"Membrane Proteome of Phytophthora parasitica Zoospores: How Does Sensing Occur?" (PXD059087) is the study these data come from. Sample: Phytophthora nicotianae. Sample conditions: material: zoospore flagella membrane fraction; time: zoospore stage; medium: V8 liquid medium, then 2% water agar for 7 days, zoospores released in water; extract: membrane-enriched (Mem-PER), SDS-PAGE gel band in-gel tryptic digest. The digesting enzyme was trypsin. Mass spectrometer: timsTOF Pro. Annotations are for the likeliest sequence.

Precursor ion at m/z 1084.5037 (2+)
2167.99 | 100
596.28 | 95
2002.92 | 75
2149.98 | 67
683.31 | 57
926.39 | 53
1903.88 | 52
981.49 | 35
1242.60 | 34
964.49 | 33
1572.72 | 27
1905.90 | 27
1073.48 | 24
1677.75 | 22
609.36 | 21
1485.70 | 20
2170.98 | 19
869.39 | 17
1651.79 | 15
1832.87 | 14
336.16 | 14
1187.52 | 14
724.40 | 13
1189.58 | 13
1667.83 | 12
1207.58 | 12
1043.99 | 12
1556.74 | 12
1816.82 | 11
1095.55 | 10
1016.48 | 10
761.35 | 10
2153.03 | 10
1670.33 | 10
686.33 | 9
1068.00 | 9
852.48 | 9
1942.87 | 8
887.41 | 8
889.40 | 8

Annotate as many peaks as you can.
* 336.16 = y3 +AVM[Oxidation]
* 596.28 = y5 +PY
* 683.31 = y6 +S
* 926.39 = y9 +GGE
* 1073.48 = y10 +F
* 1187.52 = y11 +N
* 609.36 = b6
* 724.40 = b7 +D
* 981.49 = b9 +QE
* 1095.55 = b10 +N
* 1242.60 = b11 +F
* 1485.70 = b14 +GGE
* 1572.72 = b15 +S
* 1832.87 = b17 +PY
* 1903.88 = b18 +A
* 2002.92 = b19 +V
* 1651.79 = b16-H2O
* 2167.99 = prec

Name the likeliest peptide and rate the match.
LLPADVDQENFGGESPYAVM[Oxidation]
Estimated confidence: 0.99

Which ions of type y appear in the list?
y3, y5, y6, y9, y10 and y11.

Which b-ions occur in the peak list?
b6, b7, b9, b10, b11, b14, b15, b17, b18 and b19.

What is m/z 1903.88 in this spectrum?
m/z 1903.88 is b18: the first 18 residues (LLPADVDQENFGGESPYA), charge 1+.